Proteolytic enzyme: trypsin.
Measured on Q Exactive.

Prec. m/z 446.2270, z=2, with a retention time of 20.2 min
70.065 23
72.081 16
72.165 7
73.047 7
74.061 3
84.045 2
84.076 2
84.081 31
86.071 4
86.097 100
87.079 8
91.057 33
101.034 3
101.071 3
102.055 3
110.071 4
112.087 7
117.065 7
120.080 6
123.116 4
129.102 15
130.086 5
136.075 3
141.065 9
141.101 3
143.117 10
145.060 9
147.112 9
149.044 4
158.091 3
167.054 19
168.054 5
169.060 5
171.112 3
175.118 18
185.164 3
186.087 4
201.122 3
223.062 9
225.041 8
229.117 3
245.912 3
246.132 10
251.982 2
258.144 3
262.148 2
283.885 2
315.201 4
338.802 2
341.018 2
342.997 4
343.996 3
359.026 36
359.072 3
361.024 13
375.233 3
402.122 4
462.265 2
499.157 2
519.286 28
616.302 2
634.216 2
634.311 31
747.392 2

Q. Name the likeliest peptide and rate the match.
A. SGLDGSSIR
Confidence: secure
Alternatives: none in contention

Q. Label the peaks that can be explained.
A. 175.118 y1, 375.233 y3, 462.265 y4, 519.286 y5, 634.311 y6, 747.392 y7, 145.060 b2, 258.144 b3, 158.091 y1-NH3, 616.302 y6-H2O, 117.065 a2, 86.097 imm L/I, 112.087 imm R-NH3

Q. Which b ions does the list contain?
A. b2 and b3.